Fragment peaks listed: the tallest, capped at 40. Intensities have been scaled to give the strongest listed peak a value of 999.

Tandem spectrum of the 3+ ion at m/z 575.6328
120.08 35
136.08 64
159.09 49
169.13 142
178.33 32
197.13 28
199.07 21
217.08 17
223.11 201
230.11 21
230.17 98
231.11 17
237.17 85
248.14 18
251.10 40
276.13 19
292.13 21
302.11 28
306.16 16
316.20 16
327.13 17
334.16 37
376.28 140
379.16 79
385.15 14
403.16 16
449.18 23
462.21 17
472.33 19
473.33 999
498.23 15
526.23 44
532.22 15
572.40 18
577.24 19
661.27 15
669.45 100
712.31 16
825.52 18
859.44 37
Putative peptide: SYQFWDTQPVPK[TMT6plex], 0.99
Molecular formula: C79[13C]4H118N17[15N]O22
Error: -0.4 ppm
Matched intensity: 93%
Protein's organism: Homo sapiens
Neutral mass: 1723.877 Da
Stretches of unproven order: S1-Y2, D6-Q8
Fragment annotation: F immonium at 120.08, Y immonium at 136.08, W immonium at 159.09, int PV-CO at 169.13, int PV at 197.13, int DT-H2O at 199.07, int DT at 217.08, a2 at 223.11, int TQ at 230.11, whole tag at 230.17, y2++ at 237.17, int QF-CO at 248.14, b2 at 251.10, int QF at 276.13, int YQ at 292.13, int WD at 302.11, int FW-CO at 306.16, int FW at 334.16, y1 at 376.28, b3 at 379.16, int WDT-H2O at 385.15, int WDT at 403.16, int FWD at 449.18, int QFW at 462.21, y2 at 473.33, a4 at 498.23, b4 at 526.23, y3 at 572.40, int QFWD at 577.24, y4 at 669.45, b5 at 712.31

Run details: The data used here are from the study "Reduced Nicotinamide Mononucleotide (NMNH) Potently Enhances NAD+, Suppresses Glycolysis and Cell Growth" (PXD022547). The sample was prepared from Homo sapiens. Cleaved with trypsin. Precursors were fragmented using HCD; instrument: Orbitrap Fusion Lumos.